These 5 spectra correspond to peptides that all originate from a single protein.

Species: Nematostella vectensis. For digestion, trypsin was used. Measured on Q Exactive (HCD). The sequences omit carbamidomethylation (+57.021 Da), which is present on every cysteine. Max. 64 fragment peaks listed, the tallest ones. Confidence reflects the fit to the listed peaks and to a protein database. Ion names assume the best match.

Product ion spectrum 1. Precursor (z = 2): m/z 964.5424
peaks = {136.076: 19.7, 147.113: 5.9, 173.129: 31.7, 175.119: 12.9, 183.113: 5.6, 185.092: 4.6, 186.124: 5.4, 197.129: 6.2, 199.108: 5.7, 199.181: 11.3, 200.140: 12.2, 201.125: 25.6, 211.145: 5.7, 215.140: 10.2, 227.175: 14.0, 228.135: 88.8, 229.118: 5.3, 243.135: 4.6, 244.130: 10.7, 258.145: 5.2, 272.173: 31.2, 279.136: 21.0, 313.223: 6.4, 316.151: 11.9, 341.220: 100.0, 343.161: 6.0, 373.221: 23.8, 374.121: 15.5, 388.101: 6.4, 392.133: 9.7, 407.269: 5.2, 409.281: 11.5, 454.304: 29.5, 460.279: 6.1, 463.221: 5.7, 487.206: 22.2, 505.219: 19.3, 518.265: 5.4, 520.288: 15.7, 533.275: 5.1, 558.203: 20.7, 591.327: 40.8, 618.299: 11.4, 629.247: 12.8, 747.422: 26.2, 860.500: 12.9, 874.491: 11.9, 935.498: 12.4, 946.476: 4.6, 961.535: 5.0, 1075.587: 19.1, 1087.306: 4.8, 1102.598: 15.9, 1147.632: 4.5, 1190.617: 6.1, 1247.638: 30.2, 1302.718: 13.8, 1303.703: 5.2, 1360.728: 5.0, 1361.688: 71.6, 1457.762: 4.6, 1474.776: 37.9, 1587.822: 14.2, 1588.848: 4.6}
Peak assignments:
175.119: y1
272.173: y2
373.221: y3
520.288: y4
591.327: y5
747.422: y7
860.500: y8
1075.587: y10
1190.617: y11
1247.638: y12
1361.688: y13
1474.776: y14
228.135: b2
341.220: b3
454.304: b4
1457.762: y14-NH3
200.140: a2
313.223: a3
197.129: internal TL-H2O
199.108: internal TP
199.181: internal LL-CO
215.140: internal TL
227.175: internal LL
What it could be:
- LNLLLNGDNTLGVAFTPR	99%

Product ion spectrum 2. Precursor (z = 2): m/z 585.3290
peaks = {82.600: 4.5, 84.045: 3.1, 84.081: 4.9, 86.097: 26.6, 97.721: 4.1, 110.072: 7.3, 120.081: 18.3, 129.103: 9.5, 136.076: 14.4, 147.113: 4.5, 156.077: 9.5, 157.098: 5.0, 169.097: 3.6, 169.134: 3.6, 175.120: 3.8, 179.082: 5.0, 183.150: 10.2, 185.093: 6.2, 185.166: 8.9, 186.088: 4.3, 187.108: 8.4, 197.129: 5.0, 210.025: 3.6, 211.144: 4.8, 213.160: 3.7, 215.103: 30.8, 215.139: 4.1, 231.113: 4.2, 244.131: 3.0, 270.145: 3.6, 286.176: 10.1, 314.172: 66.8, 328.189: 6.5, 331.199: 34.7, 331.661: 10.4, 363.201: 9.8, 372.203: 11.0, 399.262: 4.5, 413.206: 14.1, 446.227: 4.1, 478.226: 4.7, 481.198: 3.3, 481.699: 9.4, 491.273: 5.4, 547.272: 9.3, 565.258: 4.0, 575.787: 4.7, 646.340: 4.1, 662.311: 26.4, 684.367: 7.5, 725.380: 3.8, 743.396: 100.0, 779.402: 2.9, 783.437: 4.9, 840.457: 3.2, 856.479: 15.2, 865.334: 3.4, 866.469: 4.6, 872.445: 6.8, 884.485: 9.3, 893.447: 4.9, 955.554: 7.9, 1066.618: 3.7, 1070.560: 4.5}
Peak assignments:
147.113: y1
331.199: y3
446.227: y4
547.272: y5
646.340: y6
743.396: y7
372.203: y7^2
856.479: y8
955.554: y9
215.103: b2
314.172: b3
129.103: y1-H2O
725.380: y7-H2O
187.108: a2
286.176: a3
157.098: internal PS-CO
169.134: internal PV-CO
183.150: internal LP-CO
185.093: internal PS
185.166: internal VL-CO
197.129: internal PV
211.144: internal LP
213.160: internal VL
328.189: internal DVL
413.206: internal PVTD
84.081: K-NH3 immonium
86.097: L/I immonium
What it could be:
- VDVLPVTDPSK	99%

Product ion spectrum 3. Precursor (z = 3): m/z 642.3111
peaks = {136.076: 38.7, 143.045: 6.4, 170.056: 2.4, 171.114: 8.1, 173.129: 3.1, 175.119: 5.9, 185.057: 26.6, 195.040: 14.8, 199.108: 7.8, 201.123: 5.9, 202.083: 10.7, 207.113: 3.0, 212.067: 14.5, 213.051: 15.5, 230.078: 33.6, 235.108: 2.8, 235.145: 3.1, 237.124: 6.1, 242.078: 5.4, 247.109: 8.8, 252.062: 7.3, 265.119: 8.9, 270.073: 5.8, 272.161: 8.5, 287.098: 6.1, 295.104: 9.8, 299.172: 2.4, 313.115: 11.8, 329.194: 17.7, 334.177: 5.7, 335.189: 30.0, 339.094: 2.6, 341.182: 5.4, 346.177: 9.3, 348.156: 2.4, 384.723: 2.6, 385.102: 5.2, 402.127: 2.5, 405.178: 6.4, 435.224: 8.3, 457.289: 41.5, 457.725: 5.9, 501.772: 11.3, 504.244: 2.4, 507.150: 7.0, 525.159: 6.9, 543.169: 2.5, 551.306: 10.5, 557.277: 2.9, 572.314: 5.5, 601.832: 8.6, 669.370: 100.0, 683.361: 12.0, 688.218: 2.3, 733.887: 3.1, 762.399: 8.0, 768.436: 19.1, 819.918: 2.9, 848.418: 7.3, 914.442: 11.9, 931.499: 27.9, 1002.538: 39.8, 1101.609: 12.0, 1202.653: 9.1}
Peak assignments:
175.119: y1
329.194: y3
457.289: y4
572.314: y5
669.370: y6
335.189: y6^2
768.436: y7
384.723: y7^2
931.499: y8
1002.538: y9
501.772: y9^2
1101.609: y10
551.306: y10^2
1202.653: y11
601.832: y11^2
683.361: y12^2
733.887: y13^2
762.399: y14^2
819.918: y15^2
848.418: y16^2
230.078: b2
287.098: b3
402.127: b4
212.067: b2-H2O
213.051: b2-NH3
270.073: b3-NH3
385.102: b4-NH3
543.169: b6-NH3
202.083: a2
171.114: internal VA
173.129: internal TV-CO
201.123: internal TV
207.113: internal AY-CO
235.108: internal AY
237.124: internal TY-CO
247.109: internal TY-H2O
265.119: internal TY
272.161: internal TVA
334.177: internal VAY
341.182: internal PDK
435.224: internal YTVA
136.076: Y immonium
What it could be:
- DNGDGTYTVAYVPDKPGR	99%

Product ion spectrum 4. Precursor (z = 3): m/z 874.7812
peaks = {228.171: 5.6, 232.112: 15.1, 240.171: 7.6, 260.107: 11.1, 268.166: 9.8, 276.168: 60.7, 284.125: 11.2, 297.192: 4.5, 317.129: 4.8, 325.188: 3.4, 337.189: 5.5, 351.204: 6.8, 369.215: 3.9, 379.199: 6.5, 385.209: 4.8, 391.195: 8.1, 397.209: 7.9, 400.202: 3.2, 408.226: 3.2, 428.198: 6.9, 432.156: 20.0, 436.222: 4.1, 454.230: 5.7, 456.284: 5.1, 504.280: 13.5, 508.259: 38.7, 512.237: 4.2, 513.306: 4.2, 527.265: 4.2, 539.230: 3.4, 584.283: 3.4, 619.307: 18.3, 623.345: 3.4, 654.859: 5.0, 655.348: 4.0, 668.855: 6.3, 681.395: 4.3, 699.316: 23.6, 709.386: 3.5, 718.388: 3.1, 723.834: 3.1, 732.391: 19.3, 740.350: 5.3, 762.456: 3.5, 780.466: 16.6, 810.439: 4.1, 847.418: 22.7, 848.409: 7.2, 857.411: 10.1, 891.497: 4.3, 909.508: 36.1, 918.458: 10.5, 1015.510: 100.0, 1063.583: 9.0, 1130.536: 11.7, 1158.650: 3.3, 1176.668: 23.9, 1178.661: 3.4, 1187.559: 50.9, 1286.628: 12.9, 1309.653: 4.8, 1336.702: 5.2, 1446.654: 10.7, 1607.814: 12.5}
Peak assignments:
276.168: y2
391.195: y3
504.280: y4
619.307: y5
732.391: y6
847.418: y7
918.458: y8
1015.510: y9
508.259: y9^2
1130.536: y10
1187.559: y11
1286.628: y12
1446.654: y13
723.834: y13^2
857.411: y16^2
228.171: b2
456.284: b4
513.306: b5
780.466: b8
909.508: b9
1063.583: b11
1176.668: b12
1336.702: b13
668.855: b13^2
718.388: b14^2
1607.814: b16
848.409: y16-H2O^2
325.188: b7-H2O^2
762.456: b8-H2O
891.497: b9-H2O
1158.650: b12-H2O
709.386: b14-H2O^2
232.112: internal CV-CO
260.107: internal CV
268.166: internal PGI
284.125: internal EGP
317.129: internal CVG
397.209: internal PGIE
428.198: internal PGIC
432.156: internal CVGD
512.237: internal PADID
527.265: internal PGICV
What it could be:
- VKVEGPGIEPGICVGDPADIDIDTR	99%

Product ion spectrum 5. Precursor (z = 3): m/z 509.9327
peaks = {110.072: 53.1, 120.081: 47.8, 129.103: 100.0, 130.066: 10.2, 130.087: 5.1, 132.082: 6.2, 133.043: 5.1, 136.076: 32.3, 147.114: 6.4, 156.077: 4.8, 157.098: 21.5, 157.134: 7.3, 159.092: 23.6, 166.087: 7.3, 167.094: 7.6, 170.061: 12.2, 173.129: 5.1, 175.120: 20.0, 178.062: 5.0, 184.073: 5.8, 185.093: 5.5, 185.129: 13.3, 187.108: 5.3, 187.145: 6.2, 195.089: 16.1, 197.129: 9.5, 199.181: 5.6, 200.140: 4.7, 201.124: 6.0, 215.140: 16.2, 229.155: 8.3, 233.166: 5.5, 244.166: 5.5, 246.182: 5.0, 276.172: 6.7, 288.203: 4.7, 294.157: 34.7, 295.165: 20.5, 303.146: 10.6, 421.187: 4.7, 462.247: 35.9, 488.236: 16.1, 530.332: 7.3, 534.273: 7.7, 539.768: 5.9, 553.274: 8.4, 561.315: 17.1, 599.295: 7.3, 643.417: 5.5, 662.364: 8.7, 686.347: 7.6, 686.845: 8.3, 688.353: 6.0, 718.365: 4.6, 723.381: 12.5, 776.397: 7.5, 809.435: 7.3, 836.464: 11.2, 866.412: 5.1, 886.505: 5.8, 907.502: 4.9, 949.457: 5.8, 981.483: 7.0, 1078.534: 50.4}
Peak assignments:
175.120: y1
462.247: y3
561.315: y4
662.364: y5
809.435: y6
981.483: y8
1078.534: y9
539.768: y9^2
686.347: y12^2
157.098: b2
866.412: b9
599.295: y10-H2O^2
949.457: b10-H2O
129.103: a2
167.094: internal GH-CO
173.129: internal TV-CO
195.089: internal GH
201.124: internal TV
294.157: internal VGH
534.273: internal FTVW
110.072: H immonium
120.081: F immonium
159.092: W immonium
686.845: y12^2 isotope
What it could be:
- GVVGHPGDFTVWTR	99%
Apparently also in the isolation window: IALGLGTYGR, charge 2, m/z 510.80; its peaks: b2 185.129, y5 553.274, y7 723.381, y8 836.464, y9 907.502

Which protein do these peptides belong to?
Calponin-homology (CH) domain-containing protein (NEMVEDRAFT_v1g239614, A7RNL3).